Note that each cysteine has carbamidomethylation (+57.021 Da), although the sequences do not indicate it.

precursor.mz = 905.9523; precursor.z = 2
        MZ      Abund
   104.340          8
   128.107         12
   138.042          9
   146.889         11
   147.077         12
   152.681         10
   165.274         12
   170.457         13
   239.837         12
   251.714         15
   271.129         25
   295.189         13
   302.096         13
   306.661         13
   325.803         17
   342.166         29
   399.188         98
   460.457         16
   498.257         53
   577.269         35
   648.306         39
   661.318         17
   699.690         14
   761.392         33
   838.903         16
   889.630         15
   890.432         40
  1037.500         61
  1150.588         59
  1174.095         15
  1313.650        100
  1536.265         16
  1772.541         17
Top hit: (ac)-LDAGVYLFELASSNNR
Confidence: 90%
Elemental formula: C80H123N21O27; Calculated mass: 1809.8897 Da; Neutral mass: 1809.890 Da
Annotation:
1313.650 y11
399.188 b4
1037.500 y9
1150.588 y10
498.257 b5
890.432 y8
648.306 y6
577.269 y5
761.392 y7
342.166 b3
271.129 b2
661.318 b6
128.107 a1

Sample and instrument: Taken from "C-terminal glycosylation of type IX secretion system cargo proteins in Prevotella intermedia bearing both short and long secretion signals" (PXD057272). The material is from Prevotella intermedia ATCC 25611 = DSM 20706. Conditions of this sample: strain: ATCC 25611; medium: brain-heart infusion and tryptic soy broth with hemin, vitamin K and cysteine; time: 24 h growth. Cleavage enzyme: trypsin. Acquisition instrument: Orbitrap Fusion Lumos.